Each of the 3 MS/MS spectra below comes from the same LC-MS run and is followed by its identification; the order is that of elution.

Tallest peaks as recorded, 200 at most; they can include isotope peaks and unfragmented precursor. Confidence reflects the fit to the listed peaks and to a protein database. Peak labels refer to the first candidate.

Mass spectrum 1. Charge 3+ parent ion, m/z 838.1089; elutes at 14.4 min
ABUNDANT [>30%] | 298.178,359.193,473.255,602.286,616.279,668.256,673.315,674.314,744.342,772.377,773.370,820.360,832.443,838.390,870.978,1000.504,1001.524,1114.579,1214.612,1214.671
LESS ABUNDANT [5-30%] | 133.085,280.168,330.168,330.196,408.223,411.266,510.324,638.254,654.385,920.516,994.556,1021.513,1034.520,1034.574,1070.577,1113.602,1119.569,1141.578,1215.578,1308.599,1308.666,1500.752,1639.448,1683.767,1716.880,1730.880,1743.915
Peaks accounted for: 280.168 [b3-H2O], 298.178 [b3], 330.168 [internal-TLD], 359.193 [y3], 411.266 [b4], 510.324 [b5], 602.286 [y5], 654.385 [b7], 673.315 [y6], 772.377 [y7], 832.443 [parent-NH3^3], 994.556 [b11-H2O], 1000.504 [y9], 1214.612 [y11], 1500.752 [y14]
Proposed peptide: PISIVGSTGSIGTQTLDIVAENPDK
Posterior probability: 90%
Also possible: none in contention
Modified residues: none; Elemental formula: C108H182N28O40; Mass error: -0.8 ppm; Intensity explained: 39%; Bond coverage: 11 of 24; Observed mass: 2511.305 Da

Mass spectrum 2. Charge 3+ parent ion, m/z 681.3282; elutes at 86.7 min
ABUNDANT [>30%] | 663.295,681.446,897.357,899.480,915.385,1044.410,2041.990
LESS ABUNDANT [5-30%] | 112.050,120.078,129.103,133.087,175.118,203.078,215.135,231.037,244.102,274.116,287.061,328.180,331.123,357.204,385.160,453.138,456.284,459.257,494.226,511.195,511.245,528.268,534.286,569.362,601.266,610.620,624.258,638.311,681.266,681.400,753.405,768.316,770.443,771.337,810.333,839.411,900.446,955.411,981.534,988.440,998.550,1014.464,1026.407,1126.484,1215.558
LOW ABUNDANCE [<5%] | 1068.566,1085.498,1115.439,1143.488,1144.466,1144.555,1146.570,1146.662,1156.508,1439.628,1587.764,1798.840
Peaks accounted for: 120.078 [immonium F], 175.118 [y1], 331.123 [internal-SNE], 456.284 [b4], 569.362 [b5], 753.405 [b7-NH3], 770.443 [b7], 810.333 [y4], 897.357 [y5], 899.480 [b8], 981.534 [b9-NH3], 998.550 [b9], 1026.407 [y6-H2O], 1044.410 [y6], 1126.484 [y7-NH3], 1143.488 [y7]
Proposed peptide: KLDVISNEVFSNC[+305.0682]LR
Posterior probability: 85%
Also possible: none in contention
Modified residues: glutathionylation on C13; Elemental formula: C85H140N24O30S2; Mass error: +0.9 ppm; Intensity explained: 35%; Bond coverage: 8 of 14; Observed mass: 2040.963 Da

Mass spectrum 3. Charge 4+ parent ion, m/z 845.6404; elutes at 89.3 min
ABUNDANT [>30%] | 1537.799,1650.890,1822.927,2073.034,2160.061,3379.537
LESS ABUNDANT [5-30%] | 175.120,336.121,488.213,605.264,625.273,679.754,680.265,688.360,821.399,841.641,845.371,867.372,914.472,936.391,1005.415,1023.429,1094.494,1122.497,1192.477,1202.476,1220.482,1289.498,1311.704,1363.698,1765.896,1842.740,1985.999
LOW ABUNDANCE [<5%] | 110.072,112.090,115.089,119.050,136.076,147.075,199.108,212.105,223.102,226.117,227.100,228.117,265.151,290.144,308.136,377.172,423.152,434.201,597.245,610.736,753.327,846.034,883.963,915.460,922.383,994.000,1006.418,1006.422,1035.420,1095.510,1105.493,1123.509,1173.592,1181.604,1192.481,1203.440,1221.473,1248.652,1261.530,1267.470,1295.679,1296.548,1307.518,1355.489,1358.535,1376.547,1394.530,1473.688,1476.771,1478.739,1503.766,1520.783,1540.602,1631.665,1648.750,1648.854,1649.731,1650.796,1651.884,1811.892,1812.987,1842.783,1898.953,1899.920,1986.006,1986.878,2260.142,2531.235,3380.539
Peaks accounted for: 110.072 [immonium H], 136.076 [immonium Y], 175.120 [y1], 226.117 [b2], 290.144 [y2], 336.121 [internal-YGD], 377.172 [b6^2], 423.152 [internal-SYGD], 488.213 [b4], 605.264 [b11-H3PO4^2], 610.736 [b10^2], 625.273 [b5], 688.360 [y6], 753.327 [b6], 867.372 [b7], 914.472 [y8], 936.391 [b8-H3PO4], 1023.429 [b9-H3PO4], 1122.497 [b10-H3PO4], 1123.509 [b10-H3PO4 M+1], 1173.592 [y21^2], 1181.604 [y10-NH3], 1192.481 [a10], 1202.476 [b10-H2O], 1203.440 [b10-NH3], 1220.482 [b10], 1289.498 [b11-H2O], 1296.548 [b12-H3PO4], 1307.518 [b11], 1311.704 [y11], 1376.547 [b12-H2O], 1394.530 [b12], 1520.783 [y13-NH3], 1537.799 [y13], 1540.602 [b13-NH3], 1631.665 [b15-H3PO4], 1650.890 [y14], 1651.884 [y14 M+1], 1765.896 [y15], 1822.927 [y16], 1842.740 [b16], 1985.999 [y17], 2073.034 [y18], 2160.061 [y19], 3379.537 [parent], 3380.539 [parent M+1]
Proposed peptide: PQFDHQNS[+79.9663]SVSSYGDLPELQRPETSPLDR
Posterior probability: 95%
Also possible: none in contention
Modified residues: phosphorylation on S8; Elemental formula: C141H216N41O54P; Mass error: +5.1 ppm; Intensity explained: 77%; Bond coverage: 18 of 28; Observed mass: 3378.532 Da

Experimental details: Material from Arabidopsis thaliana was analysed. The digestion used trypsin. The instrument was TripleTOF 5600.